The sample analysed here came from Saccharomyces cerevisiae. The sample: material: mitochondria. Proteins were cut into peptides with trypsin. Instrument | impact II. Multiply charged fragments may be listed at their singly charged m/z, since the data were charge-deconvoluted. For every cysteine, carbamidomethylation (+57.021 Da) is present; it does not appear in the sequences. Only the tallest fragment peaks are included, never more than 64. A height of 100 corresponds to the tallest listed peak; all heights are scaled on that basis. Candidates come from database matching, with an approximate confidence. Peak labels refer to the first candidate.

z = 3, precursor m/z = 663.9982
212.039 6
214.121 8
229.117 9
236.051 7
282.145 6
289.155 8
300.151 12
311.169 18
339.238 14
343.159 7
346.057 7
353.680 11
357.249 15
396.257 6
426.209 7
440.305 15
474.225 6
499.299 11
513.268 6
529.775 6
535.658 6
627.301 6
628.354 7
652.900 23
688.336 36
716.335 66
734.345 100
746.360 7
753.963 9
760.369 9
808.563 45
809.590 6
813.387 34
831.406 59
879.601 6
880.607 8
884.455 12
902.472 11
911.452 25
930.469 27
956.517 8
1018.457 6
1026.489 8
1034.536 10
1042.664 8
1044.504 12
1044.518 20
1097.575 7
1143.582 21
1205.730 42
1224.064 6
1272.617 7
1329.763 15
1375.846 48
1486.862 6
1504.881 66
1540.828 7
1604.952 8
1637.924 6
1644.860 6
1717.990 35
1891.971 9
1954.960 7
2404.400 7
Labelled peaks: b6 at 746.360, y6 at 760.369, y8 at 1018.457
Best hit: FHFSNLLIEENCLTPR
How sure: 60%
Alternative assignments: anything else 40%
Neutral mass: 1988.973 Da